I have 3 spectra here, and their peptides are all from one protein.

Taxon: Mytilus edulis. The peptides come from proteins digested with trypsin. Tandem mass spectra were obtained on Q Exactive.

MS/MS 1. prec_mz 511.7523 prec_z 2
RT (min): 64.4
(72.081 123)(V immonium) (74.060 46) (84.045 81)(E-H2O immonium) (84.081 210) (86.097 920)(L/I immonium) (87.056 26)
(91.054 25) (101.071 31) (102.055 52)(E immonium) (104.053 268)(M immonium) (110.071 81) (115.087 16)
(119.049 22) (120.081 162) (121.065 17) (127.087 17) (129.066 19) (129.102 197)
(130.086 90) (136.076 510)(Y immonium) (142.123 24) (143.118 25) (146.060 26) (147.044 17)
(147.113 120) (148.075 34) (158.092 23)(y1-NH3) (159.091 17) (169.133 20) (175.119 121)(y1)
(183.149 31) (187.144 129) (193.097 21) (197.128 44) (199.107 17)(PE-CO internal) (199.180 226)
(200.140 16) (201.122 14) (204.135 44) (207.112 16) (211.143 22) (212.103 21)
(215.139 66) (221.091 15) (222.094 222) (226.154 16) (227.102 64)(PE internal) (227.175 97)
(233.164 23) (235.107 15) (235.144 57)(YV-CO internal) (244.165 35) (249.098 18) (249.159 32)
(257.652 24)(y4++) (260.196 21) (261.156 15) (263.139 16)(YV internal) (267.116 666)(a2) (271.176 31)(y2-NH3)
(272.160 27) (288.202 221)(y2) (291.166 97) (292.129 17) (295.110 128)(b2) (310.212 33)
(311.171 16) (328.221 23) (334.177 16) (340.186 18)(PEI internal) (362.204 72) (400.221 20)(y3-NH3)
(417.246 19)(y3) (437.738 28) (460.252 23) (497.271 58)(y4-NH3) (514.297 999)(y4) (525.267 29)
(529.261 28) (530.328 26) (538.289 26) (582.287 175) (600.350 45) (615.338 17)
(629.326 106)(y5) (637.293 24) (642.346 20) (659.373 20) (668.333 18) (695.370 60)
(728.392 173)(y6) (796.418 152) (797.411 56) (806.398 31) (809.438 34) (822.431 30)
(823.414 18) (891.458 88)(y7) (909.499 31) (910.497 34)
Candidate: MYVDPEIR, probability 0.99

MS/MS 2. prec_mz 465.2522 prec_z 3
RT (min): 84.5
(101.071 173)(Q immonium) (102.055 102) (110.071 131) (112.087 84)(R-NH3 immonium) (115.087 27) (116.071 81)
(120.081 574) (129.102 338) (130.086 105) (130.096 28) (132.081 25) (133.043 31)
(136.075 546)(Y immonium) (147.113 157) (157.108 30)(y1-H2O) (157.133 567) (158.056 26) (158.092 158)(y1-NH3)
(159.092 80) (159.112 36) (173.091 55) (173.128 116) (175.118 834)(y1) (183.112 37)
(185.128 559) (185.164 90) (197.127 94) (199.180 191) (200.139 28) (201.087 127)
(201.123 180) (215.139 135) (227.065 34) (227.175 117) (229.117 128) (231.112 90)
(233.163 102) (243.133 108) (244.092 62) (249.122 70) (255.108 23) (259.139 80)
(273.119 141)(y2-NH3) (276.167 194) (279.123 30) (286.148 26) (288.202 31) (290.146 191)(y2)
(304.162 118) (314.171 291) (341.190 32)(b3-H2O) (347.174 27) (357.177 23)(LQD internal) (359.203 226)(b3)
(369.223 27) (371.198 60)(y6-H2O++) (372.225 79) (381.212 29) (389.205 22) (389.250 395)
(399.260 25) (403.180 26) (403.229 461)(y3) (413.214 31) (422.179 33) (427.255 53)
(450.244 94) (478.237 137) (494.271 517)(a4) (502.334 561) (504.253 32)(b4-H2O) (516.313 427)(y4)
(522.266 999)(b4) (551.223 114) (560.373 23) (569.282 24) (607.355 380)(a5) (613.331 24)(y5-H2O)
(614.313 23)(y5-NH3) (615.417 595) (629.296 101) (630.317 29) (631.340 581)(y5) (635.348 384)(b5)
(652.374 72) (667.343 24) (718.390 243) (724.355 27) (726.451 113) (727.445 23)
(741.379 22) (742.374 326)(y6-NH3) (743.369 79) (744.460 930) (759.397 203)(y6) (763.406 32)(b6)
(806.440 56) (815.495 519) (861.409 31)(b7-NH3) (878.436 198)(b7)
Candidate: RTTYLQDLIDR, probability 0.99

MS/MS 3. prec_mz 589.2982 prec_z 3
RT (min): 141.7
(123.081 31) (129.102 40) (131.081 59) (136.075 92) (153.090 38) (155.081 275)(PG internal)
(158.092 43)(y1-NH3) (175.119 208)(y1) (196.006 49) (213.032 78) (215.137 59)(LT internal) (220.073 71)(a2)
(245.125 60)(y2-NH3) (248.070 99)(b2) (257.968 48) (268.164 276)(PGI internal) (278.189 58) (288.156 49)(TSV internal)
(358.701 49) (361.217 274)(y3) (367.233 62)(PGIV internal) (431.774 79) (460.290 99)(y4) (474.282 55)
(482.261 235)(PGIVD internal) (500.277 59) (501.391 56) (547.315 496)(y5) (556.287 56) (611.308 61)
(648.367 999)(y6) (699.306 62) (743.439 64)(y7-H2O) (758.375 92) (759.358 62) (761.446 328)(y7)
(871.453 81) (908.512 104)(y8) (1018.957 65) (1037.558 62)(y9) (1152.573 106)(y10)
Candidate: SC[+57.0215]PGIVDEFLTSVVSR, probability 0.99

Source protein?
non-specific serine/threonine protein kinase (MEDL_63589, A0A8S3VAQ7).

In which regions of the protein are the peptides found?
MYVDPEIR (21-28), RTTYLQDLIDR (284-294), SCPGIVDEFLTSVVSR (547-562).

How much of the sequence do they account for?
35 of the 584 residues, or 6%.